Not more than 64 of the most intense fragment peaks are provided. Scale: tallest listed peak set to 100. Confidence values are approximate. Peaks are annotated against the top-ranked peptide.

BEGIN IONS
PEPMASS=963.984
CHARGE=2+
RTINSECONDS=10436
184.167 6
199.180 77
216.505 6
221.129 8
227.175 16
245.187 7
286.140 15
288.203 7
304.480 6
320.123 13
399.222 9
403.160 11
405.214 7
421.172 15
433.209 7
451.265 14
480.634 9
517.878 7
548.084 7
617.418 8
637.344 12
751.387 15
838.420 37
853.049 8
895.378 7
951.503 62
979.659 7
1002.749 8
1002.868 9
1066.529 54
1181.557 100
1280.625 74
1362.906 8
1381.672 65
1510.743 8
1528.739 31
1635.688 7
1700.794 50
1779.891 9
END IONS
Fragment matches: a2 199.180, b2 227.175, internal IGD 286.140, y2 288.203, internal GDF 320.123, b4 399.222, internal GDFT 421.172, internal IGDF 433.209, y3 451.265, y4 637.344, y5 751.387, y6 838.420, y7 951.503, y8 1066.529, y9 1181.557, y10 1280.625, y11 1381.672, y12-18 1510.743, y12 1528.739, y14 1700.794
Call: LIGDFTVDDLSNWYIR (near certain, 99%)
PTMs: none | Formula: C89H131N21O27 | Intensity explained: 83% | Bonds covered: 12 of 15 | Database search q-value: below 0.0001 | Protein's organism: Chlorobaculum tepidum | Order not fixed by the main ion series: G3-D4, I15-R16

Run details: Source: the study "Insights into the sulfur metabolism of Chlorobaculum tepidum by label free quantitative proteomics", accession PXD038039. Organism of origin: Chlorobaculum tepidum TLS. Recorded for this sample: material: whole cell lysate; time: 20 hours post incubation. Protein cleavage by trypsin. Method used for fragmentation: HCD.